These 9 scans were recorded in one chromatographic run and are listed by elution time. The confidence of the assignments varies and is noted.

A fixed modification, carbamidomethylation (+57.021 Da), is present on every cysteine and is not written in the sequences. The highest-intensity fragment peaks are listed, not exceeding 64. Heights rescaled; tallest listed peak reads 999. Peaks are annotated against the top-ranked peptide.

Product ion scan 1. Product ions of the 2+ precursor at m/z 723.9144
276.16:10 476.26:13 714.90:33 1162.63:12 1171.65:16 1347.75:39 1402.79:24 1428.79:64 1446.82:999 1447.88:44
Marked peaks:
276.16 → y2
476.26 → b5
714.90 → parent-H2O 2+
1162.63 → y10-NH3
1171.65 → b11
1347.75 → y12
1446.82 → parent
Leading candidate: VPAHAVITRPETR
Estimated confidence: 90%
Chemical formula: C63H107N21O18 | Calculated mass: 1445.8103 Da | Matched intensity: 89%

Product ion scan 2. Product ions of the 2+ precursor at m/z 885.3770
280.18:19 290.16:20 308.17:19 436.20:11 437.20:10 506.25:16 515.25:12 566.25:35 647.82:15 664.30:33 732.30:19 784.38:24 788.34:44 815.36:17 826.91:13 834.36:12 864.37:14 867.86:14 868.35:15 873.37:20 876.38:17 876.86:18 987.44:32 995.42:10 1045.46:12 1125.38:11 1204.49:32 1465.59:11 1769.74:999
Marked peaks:
280.18 → a3
290.16 → b3-H2O
308.17 → b3
566.25 → b5
664.30 → y5
788.34 → y12 2+
876.38 → parent-H2O 2+
876.86 → parent-NH3 2+
987.44 → y7
1204.49 → y9
1769.74 → parent
Leading candidate: GHIEECGHWTQMER
Estimated confidence: 90%
Chemical formula: C73H108N24O24S2 | Calculated mass: 1768.7410 Da | Matched intensity: 83%

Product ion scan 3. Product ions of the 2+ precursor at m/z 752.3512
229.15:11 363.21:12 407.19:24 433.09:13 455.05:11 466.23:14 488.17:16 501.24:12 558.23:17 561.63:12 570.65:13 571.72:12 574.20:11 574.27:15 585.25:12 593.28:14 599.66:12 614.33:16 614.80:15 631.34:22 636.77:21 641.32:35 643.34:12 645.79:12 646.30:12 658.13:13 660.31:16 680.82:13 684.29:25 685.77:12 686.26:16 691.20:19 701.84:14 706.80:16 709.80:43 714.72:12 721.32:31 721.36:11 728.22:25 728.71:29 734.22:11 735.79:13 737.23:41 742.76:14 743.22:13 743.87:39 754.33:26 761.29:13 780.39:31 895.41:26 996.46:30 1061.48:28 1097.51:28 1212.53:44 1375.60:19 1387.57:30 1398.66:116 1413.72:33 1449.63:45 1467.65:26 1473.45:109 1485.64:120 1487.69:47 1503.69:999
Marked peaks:
229.15 → y2-NH3
407.19 → b3
780.39 → y7
895.41 → y8
996.46 → y9
1097.51 → y10
1212.53 → y11
1375.60 → y12
1503.69 → parent
Leading candidate: KYDTTDFQDGSVK
Estimated confidence: 90%
Chemical formula: C65H98N16O25 | Calculated mass: 1502.6889 Da | Matched intensity: 47%

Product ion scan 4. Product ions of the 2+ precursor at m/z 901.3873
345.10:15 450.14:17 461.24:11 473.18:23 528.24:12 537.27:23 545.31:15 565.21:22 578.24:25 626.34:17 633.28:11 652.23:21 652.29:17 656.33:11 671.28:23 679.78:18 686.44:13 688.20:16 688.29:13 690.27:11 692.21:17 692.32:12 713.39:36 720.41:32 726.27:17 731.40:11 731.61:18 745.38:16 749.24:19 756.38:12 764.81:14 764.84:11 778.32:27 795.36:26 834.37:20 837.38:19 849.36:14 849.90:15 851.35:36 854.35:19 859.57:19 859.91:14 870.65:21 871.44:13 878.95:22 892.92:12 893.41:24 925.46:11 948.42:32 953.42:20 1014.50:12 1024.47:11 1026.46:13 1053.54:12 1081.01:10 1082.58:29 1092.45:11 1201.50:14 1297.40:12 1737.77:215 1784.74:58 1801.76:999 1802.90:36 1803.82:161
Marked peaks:
537.27 → y4
578.24 → b5
652.29 → y5
690.27 → b13 2+
778.32 → b7
849.36 → b8
854.35 → y7
948.42 → b9
953.42 → y8
1024.47 → y9
1801.76 → parent
Leading candidate: KM[Oxidation]CAAEAAVSDDNFEK
Estimated confidence: 90%
Chemical formula: C73H116N20O29S2 | Calculated mass: 1800.7659 Da | Matched intensity: 48%

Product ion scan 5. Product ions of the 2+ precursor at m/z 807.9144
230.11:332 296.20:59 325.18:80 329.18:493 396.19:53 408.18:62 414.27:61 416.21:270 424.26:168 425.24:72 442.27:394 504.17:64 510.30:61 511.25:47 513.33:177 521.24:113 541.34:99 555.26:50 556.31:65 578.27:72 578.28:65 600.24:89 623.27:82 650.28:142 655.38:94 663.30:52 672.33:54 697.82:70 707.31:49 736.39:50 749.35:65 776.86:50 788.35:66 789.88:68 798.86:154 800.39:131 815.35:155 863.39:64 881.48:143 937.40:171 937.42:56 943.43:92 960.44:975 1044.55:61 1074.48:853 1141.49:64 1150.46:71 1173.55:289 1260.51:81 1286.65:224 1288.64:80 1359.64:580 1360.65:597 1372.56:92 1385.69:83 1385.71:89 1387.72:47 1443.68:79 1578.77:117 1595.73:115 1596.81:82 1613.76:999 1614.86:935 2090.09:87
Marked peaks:
230.11 → b2
329.18 → b3
414.27 → a4
424.26 → b4-H2O
425.24 → b4-NH3
442.27 → b4
504.17 → internal-ECVD
521.24 → y4
541.34 → b5
578.28 → y10-H2O 2+
600.24 → internal-PNVEC
650.28 → y5
655.38 → b6
749.35 → y6
863.39 → y7
960.44 → y8
1074.48 → y9
1173.55 → y10
1286.65 → y11
1385.71 → y12
Leading candidate: TQVLVNPNVECVDK
Estimated confidence: 99%
Chemical formula: C68H115N19O24S | Calculated mass: 1613.8083 Da | Matched intensity: 42%

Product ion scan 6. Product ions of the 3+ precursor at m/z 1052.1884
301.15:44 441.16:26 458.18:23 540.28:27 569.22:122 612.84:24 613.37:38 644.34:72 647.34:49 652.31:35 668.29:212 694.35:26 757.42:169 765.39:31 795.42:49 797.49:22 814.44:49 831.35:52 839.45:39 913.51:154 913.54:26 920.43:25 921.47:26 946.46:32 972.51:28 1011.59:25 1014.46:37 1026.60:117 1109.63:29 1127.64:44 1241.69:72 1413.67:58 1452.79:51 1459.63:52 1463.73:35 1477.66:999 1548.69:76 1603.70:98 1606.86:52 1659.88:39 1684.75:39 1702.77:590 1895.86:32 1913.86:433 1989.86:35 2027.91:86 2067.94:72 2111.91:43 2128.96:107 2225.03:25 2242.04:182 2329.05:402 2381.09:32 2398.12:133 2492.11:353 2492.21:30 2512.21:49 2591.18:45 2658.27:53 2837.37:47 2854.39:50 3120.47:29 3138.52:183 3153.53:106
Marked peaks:
301.15 → b3
613.37 → internal-PVFLGV
644.34 → b6
647.34 → y6
757.42 → b7
814.44 → b8
913.51 → b9
920.43 → y9
1014.46 → y20 2+
1026.60 → b10
1109.63 → b11-H2O
1127.64 → b11
1241.69 → b12
1452.79 → b14
1459.63 → y14-H2O
1477.66 → y14
1548.69 → y15
1606.86 → b16
1659.88 → b17-H2O
1684.75 → y17-H2O
1702.77 → y17
1895.86 → y19-H2O
1913.86 → y19
2027.91 → y20
2111.91 → y21-NH3
2128.96 → y21
2225.03 → y22-NH3
2242.04 → y22
2381.09 → y24-NH3
2398.12 → y24
2658.27 → y26
2837.37 → y28-NH3
2854.39 → y28
Leading candidate: TQAPVFLGVITNPNPGAPAM[Oxidation]QNSGESANLDK
Estimated confidence: 90%
Chemical formula: C135H216N38O47S | Calculated mass: 3153.5401 Da | Matched intensity: 63%

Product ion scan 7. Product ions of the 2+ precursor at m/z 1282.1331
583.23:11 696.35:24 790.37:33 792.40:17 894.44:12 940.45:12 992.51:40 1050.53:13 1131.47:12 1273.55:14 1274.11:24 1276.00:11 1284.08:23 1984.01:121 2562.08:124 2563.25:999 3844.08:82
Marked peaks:
790.37 → b7
894.44 → y8
992.51 → y19 2+
1050.53 → y10
1984.01 → y19
2563.25 → parent
Leading candidate: FVDSMPIGPDQVQVGVAQFSNTAR
Estimated confidence: 60%
Runners-up: none of these - 40%

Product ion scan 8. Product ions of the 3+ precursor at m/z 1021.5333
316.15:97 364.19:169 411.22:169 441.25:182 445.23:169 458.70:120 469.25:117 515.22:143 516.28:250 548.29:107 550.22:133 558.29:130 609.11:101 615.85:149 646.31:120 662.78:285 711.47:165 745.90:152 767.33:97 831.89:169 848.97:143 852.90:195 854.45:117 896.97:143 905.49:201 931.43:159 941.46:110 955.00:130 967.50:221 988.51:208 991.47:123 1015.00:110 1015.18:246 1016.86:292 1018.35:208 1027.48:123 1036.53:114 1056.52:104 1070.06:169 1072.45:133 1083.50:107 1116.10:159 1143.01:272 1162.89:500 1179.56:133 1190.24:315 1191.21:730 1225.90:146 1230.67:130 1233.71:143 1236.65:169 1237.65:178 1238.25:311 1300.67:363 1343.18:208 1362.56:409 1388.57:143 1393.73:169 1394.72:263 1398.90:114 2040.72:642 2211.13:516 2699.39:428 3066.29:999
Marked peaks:
364.19 → b3
615.85 → y10 2+
711.47 → y6
896.97 → y16-NH3 2+
905.49 → y16 2+
955.00 → y17 2+
1230.67 → y10
1300.67 → y23 2+
1393.73 → y25 2+
2211.13 → y20
2699.39 → y24
Leading candidate: LYSVEFLGNMVGGHNTLYNNQPIQLLK
Estimated confidence: 90%
Chemical formula: C139H216N36O40S | Calculated mass: 3061.5695 Da | Matched intensity: 19%

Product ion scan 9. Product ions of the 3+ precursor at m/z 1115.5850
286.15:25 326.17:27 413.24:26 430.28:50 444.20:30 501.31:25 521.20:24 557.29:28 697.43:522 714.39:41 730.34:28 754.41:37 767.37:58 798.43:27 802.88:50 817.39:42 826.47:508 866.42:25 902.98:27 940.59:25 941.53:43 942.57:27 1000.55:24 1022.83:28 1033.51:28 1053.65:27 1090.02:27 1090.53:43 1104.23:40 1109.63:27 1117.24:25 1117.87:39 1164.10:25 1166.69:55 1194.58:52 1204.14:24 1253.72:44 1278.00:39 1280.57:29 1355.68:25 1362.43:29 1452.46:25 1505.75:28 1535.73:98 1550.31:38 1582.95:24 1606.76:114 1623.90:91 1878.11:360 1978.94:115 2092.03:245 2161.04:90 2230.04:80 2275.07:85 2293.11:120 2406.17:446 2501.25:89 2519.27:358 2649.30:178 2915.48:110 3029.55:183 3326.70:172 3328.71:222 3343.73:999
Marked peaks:
413.24 → y4-NH3
430.28 → y4
501.31 → y5
697.43 → y7
802.88 → b15-H2O 2+
826.47 → y8
1090.02 → b20 2+
1090.53 → b20 2+ 13C
1166.69 → y11
1194.58 → b22-H2O 2+
1253.72 → y12
1280.57 → b11
1505.75 → b28-H2O 2+
1535.73 → b14
1550.31 → b29 2+
1623.90 → y15
1978.94 → b18
2092.03 → b19
2161.04 → b20-H2O
2275.07 → b21-H2O
2293.11 → b21
2406.17 → b22
2501.25 → b23-H2O
2519.27 → b23
2915.48 → b27
Leading candidate: EDISQEALHEQLAASVQEISNLIEPVAIAAR
Estimated confidence: 90%
Chemical formula: C144H238N40O51 | Calculated mass: 3343.7260 Da | Matched intensity: 51%

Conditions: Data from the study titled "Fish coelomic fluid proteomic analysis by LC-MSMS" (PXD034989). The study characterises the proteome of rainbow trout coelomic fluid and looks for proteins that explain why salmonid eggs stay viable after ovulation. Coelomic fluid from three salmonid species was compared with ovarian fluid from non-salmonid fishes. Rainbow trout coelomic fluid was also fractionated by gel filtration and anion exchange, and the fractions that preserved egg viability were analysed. The peptides result from digestion with trypsin. The spectra were recorded on timsTOF Pro.